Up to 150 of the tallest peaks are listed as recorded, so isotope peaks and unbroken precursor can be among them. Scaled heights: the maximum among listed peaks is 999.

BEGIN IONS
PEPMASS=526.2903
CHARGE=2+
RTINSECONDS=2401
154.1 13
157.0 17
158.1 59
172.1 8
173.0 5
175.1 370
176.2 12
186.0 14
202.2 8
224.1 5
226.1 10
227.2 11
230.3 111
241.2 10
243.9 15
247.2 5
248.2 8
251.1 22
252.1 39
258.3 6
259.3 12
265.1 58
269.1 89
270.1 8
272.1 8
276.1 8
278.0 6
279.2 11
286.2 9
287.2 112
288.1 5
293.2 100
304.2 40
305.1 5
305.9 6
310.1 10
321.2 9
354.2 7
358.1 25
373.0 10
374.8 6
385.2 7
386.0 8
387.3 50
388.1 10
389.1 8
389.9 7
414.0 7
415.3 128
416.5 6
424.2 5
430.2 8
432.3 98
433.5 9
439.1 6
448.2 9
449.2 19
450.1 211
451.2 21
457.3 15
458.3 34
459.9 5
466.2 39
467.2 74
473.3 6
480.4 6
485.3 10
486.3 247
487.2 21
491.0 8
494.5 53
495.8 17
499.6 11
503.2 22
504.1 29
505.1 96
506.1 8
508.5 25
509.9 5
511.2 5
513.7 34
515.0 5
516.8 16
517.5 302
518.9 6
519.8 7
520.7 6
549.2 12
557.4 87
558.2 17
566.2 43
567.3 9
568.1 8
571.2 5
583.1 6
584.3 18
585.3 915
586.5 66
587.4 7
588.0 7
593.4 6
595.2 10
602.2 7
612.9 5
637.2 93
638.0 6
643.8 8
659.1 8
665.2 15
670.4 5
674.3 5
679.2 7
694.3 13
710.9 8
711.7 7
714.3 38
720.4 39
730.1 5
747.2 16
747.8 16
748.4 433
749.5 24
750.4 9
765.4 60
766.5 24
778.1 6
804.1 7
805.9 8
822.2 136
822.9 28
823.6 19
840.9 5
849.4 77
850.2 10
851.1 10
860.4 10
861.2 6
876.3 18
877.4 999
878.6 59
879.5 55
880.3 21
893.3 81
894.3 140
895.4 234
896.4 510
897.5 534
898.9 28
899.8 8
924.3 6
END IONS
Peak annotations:
877.4,b6+
585.3,b4+
748.4,b5+
175.1,y1+
517.5,precursor-H2O++
486.3,b3+
450.1,y3-NH3+
415.3,b2+
287.2,b1+
637.2,y5+
557.4,a4+
849.4,a6+
467.2,y3+
586.5,b4+ 13C
765.4,y6+
878.6,b6+ 13C
158.1,y1-NH3+
387.3,a2+
566.2,y4+
304.2,y2+
720.4,a5+
458.3,a3+
749.5,b5+ 13C
766.5,y6+ 13C
451.2,y3-NH3+ 13C
487.2,b3+ 13C
567.3,y4+ 13C
416.5,b2+ 13C
Match: [+229.1629]-GQAVYER (99%)
Molecular formula: C43[13C]4H75N12[15N]O14
Calculated monoisotopic mass: 1050.5661 Da
Intensity explained: 57%
Cleavages seen: 6 of 6
Protein's organism: Paratrimastix pyriformis
Observed mass: 1050.566 Da

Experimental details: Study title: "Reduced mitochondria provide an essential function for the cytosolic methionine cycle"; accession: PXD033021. The sample was obtained from Paratrimastix pyriformis. Experimental condition: material: cells; tmt channels: differential centrifugation subcellular fractions (LOPIT). Peptides were generated by digestion with trypsin. Acquisition details: instrument Orbitrap Fusion, fragmentation CID. Expect fragment mass errors of up to 0.5 m/z.